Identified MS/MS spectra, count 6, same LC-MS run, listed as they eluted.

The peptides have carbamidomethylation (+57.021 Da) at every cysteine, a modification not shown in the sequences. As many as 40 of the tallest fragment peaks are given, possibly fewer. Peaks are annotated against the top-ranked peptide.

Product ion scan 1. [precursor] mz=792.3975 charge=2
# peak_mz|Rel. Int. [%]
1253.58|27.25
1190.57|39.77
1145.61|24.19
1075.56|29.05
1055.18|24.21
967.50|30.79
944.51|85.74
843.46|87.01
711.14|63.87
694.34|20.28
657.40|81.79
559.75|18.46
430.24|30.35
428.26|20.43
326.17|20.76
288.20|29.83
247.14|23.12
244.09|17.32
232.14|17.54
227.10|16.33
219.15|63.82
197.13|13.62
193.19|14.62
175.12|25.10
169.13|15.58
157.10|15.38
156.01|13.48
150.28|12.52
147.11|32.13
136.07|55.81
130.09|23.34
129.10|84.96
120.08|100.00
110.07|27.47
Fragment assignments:
120.08	imm. F
843.46	y8
944.51	y9
129.10	internal VG-CO
657.40	y6
219.15	a2
1190.57	y11
1075.56	y10
1253.58	b11
175.12	y1
247.14	b2
428.26	y4
232.14	y2
169.13	internal PV-CO
157.10	internal VG
197.13	internal PV
First choice: VFFDMTADTKPVGR
Probability correct: 99%
Competing matches: none in contention
Formula: C71H110N18O21S
Bonds covered: 10 of 13
Measured neutral mass: 1582.780 Da

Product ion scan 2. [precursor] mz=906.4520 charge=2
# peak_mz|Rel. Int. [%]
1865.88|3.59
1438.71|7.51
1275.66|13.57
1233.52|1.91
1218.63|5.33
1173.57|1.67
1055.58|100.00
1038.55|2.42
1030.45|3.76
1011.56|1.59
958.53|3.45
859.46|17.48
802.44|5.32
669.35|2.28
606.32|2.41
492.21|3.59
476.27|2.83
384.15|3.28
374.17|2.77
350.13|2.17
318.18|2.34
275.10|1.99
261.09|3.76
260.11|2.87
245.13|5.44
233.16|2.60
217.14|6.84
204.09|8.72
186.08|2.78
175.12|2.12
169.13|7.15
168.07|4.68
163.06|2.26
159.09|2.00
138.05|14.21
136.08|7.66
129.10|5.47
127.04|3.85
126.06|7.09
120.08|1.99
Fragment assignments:
1055.58	y10
859.46	y8
1275.66	y12
136.08	imm. Y
1438.71	y13
217.14	a2
245.13	b2
1218.63	y11
802.44	y7
261.09	internal ME
958.53	y9
384.15	internal YGY
374.17	b3
1038.55	y10-NH3
606.32	y5
350.13	internal EYG
175.12	y1
First choice: LMEYGYPVGPVTQTTR
Probability correct: 99%
Competing matches: none in contention
Formula: C81H126N20O25S
Bonds covered: 10 of 15
Measured neutral mass: 1810.889 Da

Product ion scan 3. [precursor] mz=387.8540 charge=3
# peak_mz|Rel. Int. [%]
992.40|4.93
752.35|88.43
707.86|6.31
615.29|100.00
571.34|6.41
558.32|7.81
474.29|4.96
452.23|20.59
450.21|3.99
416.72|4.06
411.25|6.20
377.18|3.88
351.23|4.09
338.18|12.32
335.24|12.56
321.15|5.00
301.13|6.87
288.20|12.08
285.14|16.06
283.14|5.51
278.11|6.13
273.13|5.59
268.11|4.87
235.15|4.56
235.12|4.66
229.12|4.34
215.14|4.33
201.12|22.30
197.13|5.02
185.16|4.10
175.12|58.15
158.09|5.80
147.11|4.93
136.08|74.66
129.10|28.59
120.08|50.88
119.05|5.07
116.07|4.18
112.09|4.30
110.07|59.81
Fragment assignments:
615.29	y4
752.35	y5
136.08	imm. Y
110.07	imm. H
175.12	y1
120.08	imm. F
452.23	y3
285.14	internal FH
338.18	y2
301.13	internal HY
278.11	internal YN
158.09	y1-NH3
273.13	internal HY-CO
321.15	y2-NH3
235.15	a2
112.09	imm. R-NH3
450.21	y6++
First choice: VYFHYNYR
Probability correct: 99%
Competing matches: none in contention
Formula: C57H72N14O13
Bonds covered: 6 of 7
Measured neutral mass: 1160.540 Da

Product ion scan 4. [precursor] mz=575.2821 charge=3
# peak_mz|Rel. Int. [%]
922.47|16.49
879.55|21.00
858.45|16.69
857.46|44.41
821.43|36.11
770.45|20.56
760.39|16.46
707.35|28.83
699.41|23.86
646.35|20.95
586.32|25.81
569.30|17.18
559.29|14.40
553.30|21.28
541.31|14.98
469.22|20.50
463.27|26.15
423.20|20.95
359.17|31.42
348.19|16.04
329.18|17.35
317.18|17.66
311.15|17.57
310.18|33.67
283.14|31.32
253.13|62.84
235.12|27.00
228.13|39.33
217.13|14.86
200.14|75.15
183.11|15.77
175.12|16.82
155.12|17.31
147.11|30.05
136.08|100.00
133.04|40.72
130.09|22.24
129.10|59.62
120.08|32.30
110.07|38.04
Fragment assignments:
136.08	imm. Y
129.10	y1-H2O
857.46	y7
133.04	imm. C(cam)
283.14	internal PNA
147.11	y1
707.35	b6
130.09	y1-NH3
646.35	y5
469.22	internal PNAW
760.39	y6
559.29	b5-NH3
First choice: KVYNAMCPNAWIEK
Probability correct: 90%
Competing matches: none in contention
Formula: C77H118N20O21S2
Bonds covered: 5 of 13
Measured neutral mass: 1722.824 Da

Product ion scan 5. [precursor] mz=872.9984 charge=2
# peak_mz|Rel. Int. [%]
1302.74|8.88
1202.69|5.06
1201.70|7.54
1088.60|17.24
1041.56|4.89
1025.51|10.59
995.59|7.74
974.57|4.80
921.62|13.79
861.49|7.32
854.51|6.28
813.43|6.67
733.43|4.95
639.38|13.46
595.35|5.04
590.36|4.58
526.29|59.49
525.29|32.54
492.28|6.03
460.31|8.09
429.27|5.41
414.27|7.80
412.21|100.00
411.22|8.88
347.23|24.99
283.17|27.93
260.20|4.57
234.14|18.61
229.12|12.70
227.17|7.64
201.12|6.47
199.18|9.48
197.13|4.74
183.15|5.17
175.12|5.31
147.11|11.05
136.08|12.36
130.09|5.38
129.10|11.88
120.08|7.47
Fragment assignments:
526.29	b5-H2O
1088.60	y9
229.12	b2
129.10	y1-H2O
147.11	y1
1302.74	y11
1201.70	y10
861.49	y7
201.12	a2
492.28	y4
429.27	internal LTTL
130.09	y1-NH3
733.43	y6
974.57	y8
260.20	y2
First choice: IDLTTLNLQQLTMLK
Probability correct: 99%
Competing matches: none in contention
Formula: C77H137N19O24S
Bonds covered: 10 of 14
Measured neutral mass: 1743.982 Da

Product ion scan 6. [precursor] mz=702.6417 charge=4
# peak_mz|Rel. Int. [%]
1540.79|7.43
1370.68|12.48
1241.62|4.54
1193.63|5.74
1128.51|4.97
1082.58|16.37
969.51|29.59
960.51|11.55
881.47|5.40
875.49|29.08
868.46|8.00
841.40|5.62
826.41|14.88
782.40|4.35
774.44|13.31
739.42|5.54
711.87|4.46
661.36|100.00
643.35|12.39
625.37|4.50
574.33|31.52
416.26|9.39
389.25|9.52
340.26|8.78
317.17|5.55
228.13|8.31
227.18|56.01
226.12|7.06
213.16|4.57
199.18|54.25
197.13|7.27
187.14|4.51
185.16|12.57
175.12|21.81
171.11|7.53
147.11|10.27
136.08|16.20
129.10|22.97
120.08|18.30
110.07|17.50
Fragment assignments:
661.36	y7
227.18	b2
199.18	a2
574.33	y6
875.49	y9
175.12	y1
120.08	imm. F
110.07	imm. H
774.44	y8
643.35	y7-H2O
416.26	y4
340.26	b3
171.11	internal LG
First choice: LLLGTDSPIIAQGHAFGIQTLSGTGALR
Probability correct: 90%
Competing matches: none in contention
Formula: C125H207N35O38
Bonds covered: 8 of 27
Measured neutral mass: 2806.538 Da

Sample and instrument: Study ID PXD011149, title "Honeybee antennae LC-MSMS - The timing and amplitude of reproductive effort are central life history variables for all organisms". Sample from Apis mellifera. Nurse bee antennae homogenized in liquid nitrogen, urea/thiourea/CHAPS lysis, trypsin digestion, high pH reversed-phase fractionation into 7 fractions; nano-LC-MS/MS on Q Exactive HF with EASY-nLC 1200; label-free quantification in PEAKS. The peptides come from proteins digested with trypsin.